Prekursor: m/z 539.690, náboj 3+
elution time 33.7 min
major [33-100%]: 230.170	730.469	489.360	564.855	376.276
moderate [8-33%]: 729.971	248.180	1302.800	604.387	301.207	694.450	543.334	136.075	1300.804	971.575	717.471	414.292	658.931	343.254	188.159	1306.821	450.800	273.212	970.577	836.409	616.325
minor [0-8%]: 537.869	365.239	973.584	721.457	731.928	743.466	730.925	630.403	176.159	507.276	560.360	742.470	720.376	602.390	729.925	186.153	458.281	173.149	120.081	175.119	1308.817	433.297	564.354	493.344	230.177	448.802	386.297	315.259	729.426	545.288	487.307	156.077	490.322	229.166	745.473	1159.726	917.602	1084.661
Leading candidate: (+229.16)-ALEK(+229.16)IDLK(+229.16) [0.99]
Mods: a TMT 6/10/11-plex tag on the N-terminus, a TMT 6/10/11-plex tag on K4 and a TMT 6/10/11-plex tag on K8; Molecular formula: C66[13C]12H136N13[15N]3O19; Intensity explained: 45%; Precursor neutral mass: 1616.048 Da; Stretches of unproven order: none
Ion assignments:
376.28 → y1
489.36 → y2
604.39 → y3
717.47 → y4
537.87 → y5++
602.39 → y6++
658.93 → y7++
301.21 → b1
414.29 → b2
543.33 → b3
450.80 → b4++
564.86 → b6++
273.21 → a1
386.30 → a2
230.17 → cleaved tag

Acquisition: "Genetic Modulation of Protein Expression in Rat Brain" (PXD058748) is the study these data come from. This one is from Rattus norvegicus. The sample: material: whole brain. Digestion enzyme: trypsin. The peptide ions were fragmented by HCD; the mass spectrometer was Orbitrap Fusion.